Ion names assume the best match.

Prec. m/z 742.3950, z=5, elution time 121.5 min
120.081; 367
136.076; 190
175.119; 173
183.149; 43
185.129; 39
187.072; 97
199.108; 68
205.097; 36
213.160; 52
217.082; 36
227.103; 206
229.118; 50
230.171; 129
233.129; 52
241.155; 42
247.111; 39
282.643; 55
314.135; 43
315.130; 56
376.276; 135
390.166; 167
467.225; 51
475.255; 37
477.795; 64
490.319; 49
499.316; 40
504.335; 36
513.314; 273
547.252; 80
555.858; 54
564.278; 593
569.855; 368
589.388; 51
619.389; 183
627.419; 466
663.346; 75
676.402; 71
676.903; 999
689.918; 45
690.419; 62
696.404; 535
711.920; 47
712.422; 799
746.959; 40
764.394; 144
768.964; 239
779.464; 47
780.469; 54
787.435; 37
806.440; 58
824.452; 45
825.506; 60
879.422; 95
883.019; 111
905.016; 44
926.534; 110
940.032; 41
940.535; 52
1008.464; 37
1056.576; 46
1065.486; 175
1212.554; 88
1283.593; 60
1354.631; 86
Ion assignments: 175.119: y1 +R, 467.225: y3 +YE, 564.278: y4 +P, 282.643: y4^2, 663.346: y5 +V, 764.394: y6 +T, 879.422: y7 +D, 1008.464: y8 +E, 1065.486: y9 +G, 1212.554: y10 +F, 1283.593: y11 +A, 1354.631: y12 +A, 477.795: b4^2, 513.314: b5^2 +A, 569.855: b6^2 +L, 619.389: b7^2 +V, 676.903: b8^2 +D, 712.422: b9^2 +A, 768.964: b10^2 +I, 825.506: b11^2 +L, 883.019: b12^2 +D, 926.534: b13^2 +S, 547.252: y4-NH3, 627.419: b2-NH3, 185.129: internal AL, 187.072: internal DA, 199.108: internal PE-CO, 205.097: internal GF, 213.160: internal LV, 217.082: internal DT, 227.103: internal PE, 229.118: internal LD, 314.135: internal SPE, 390.166: internal PEY, 120.081: immonium F, 136.076: immonium Y, 230.171: intact tag
Peptide call: [TMT6plex]-K[TMT6plex]GFYALVDAILDSPEYIAAFGEDTVPYER
Confidence: 0.99
PTMs: a TMT 6/10/11-plex tag on the N-terminus and a TMT 6/10/11-plex tag on K1; Formula: C167[13C]8H261N35[15N]2O51; Precursor mass error: +5.7 ppm; Explained intensity: 79%; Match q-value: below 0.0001; Protein's organism: Synechococcus sp.

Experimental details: Source organism: Synechococcus elongatus PCC 7942 = FACHB-805. The sample: strain: PCC 7942; method: TMT labelling, nanoLC-MS/MS Q Exactive HF-X, HCD DDA; mixed conditions: uninduced, 2 h induced, 4 h induced degron system (3 replicates each). Protease for the digest: trypsin.